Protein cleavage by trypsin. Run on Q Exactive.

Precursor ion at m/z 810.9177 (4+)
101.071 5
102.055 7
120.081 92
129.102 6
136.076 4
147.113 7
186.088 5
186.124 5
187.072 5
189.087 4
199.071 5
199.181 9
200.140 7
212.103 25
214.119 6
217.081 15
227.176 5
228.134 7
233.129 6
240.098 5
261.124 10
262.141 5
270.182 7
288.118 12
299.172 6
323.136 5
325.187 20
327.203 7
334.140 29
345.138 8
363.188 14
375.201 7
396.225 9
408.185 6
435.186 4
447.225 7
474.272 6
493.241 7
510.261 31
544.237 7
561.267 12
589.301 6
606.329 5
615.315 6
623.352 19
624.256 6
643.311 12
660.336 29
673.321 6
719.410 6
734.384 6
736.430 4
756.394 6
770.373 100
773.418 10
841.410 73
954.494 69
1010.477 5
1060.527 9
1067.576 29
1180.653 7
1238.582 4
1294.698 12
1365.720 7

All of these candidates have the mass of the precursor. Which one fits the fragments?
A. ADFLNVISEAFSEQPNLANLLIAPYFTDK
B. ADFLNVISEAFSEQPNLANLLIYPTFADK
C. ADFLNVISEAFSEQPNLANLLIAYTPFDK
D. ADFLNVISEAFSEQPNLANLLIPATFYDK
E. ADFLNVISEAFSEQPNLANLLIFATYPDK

ADFLNVISEAFSEQPNLANLLIAPYFTDK, listed as A.

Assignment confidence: 99%
Fragment assignments: y6 = 770.373, imm(F) = 120.081, y7 = 841.410, y8 = 954.494, y4 = 510.261, y9 = 1067.576, b3 = 334.140, b6 = 660.336, PN internal = 212.103, PNL internal = 325.187, PNLANL internal = 623.352, SE internal = 217.081, y3 = 363.188, b6-17 = 643.311, b5 = 561.267, y11 = 1294.698, SEA internal = 288.118, b7 = 773.418, PY internal = 261.124, LL-28 internal = 199.181, b10 = 1060.527, PNLA internal = 396.225, FLN internal = 375.201, LN internal = 228.134, y10 = 1180.653, b5-17 = 544.237, b4 = 447.225, imm(E) = 102.055, LN-28 internal = 200.140, y1 = 147.113, LNV internal = 327.203, FLNV internal = 474.272, y5 = 673.321, NV internal = 214.119, b7-17 = 756.394, NLA internal = 299.172, PY-28 internal = 233.129, y1-18 = 129.102, SE-18 internal = 199.071, LL internal = 227.176, imm(Q) = 101.071, AN internal = 186.088, y2 = 262.141, NV-28 internal = 186.124, b2 = 187.072, SEAF internal = 435.186, SE-28 internal = 189.087, imm(Y) = 136.076